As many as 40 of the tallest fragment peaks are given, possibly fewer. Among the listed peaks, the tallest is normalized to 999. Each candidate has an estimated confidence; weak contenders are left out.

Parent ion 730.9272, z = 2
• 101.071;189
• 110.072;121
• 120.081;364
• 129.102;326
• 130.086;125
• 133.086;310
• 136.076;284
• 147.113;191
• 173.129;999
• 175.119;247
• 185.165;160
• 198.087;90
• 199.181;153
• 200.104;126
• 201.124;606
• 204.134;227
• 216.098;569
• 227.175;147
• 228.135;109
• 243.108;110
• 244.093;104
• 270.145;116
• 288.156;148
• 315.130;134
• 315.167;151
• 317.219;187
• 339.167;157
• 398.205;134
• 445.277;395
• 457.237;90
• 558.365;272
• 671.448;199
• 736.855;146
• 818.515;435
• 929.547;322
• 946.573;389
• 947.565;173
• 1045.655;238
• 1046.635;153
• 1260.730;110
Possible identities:
  SLSQVQFLLGALGK (confidence 99%)
Modifications: none
Elemental formula: C67H113N17O19
Precursor error: -0.0 ppm
Bonds covered: 10 of 13
From protein: Uncharacterized protein (Tb06.5F5.740, Q583N2)
Protein positions: 42-55
Taxon: Trypanosoma brucei
Order taken from the database: S1-L2, Q4-V5, G10-A11
Labelled peaks: 101.071 = Q immonium, 120.081 = F immonium, 129.102 = y(1)-H2O, 130.086 = y(1)-NH3, 147.113 = y(1), 173.129 = a(2), 198.087 = internal SQ-H2O, 199.181 = internal LL-CO, 201.124 = b(2), 204.134 = y(2), 216.098 = internal SQ, 227.175 = internal LL, 228.135 = internal QV, 270.145 = b(3)-H2O, 288.156 = b(3), 315.167 = internal SQV, 317.219 = y(3), 398.205 = b(4)-H2O, 445.277 = y(5), 558.365 = y(6), 671.448 = y(7), 818.515 = y(8), 929.547 = y(9)-NH3, 946.573 = y(9), 1260.730 = y(12)

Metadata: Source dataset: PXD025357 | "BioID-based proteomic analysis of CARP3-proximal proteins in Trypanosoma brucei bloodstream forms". Origin (species): Trypanosoma brucei. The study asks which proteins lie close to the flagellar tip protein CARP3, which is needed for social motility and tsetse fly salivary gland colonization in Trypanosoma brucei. BioID streptavidin enrichment; short SDS-PAGE single band, reduction, alkylation, in-gel trypsin digest; nanoLC C18 108 min gradient on Q Exactive, positive mode, top-12 data-dependent HCD. The sample: material: cells; time: bloodstream form. The sample was digested using trypsin. Acquisition instrument: Q Exactive. Note that fragments of known charge are reported as if singly charged.